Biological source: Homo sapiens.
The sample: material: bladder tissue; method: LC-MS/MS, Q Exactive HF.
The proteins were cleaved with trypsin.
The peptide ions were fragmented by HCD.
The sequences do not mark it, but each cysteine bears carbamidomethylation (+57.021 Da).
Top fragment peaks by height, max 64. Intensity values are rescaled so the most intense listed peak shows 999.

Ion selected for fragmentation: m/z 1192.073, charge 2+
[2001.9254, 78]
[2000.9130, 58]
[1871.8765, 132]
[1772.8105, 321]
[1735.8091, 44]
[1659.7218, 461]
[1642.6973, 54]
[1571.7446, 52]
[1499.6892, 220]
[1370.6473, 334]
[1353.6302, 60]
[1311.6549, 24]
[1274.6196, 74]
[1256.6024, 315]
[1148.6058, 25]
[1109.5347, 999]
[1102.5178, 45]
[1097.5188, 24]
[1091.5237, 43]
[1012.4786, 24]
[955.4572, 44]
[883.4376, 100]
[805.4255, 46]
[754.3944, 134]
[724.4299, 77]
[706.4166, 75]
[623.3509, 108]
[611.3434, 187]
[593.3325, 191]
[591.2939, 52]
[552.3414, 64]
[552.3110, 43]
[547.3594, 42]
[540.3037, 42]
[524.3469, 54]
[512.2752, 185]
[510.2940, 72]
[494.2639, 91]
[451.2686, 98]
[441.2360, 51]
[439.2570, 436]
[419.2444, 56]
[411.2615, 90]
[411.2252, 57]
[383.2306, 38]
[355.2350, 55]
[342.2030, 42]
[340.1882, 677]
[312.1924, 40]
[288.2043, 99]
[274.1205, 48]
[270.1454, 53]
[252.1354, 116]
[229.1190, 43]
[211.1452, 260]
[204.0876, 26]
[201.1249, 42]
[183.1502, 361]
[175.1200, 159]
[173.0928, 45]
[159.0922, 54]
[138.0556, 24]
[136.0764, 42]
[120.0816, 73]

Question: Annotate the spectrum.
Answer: y1 175.12; y2 288.20; y3 451.27; y4 552.31; y5 623.35; y6 754.39; y7 883.44; y8 1012.48; y9 1109.53; y10 1256.60; y11 1370.65; y12 1499.69; y13 1659.72; y14 1772.81; y15 1871.88; y16 2000.91; b2 173.09; b3 270.15; b4 383.23; b5 512.28; b6 611.34; b7 724.43; b11 1274.62; y9-H2O 1091.52; y13-NH3 1642.70; y18-NH3++ 1097.52; b3-H2O 252.14; b5-H2O 494.26; b6-H2O 593.33; b7-H2O 706.42; a4 355.24; internal PI-CO 183.15; internal EV-CO 201.12; internal PI 211.15; internal EV 229.12; internal TPI 312.19; internal PIE 340.19; internal IEV 342.20; internal PIEV 439.26; internal TPIE 441.24; internal PIEVL 552.34; immonium F 120.08; immonium Y 136.08; y16 isotope 2001.93

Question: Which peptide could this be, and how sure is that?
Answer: ATPIEVLCENFPEEMATYLR
P(correct): 99%
Not ruled out: none in contention

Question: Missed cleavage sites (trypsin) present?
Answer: None were missed.

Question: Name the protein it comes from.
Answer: Casein kinase I isoform gamma-2 (CSNK1G2, P78368), residues 273 to 292.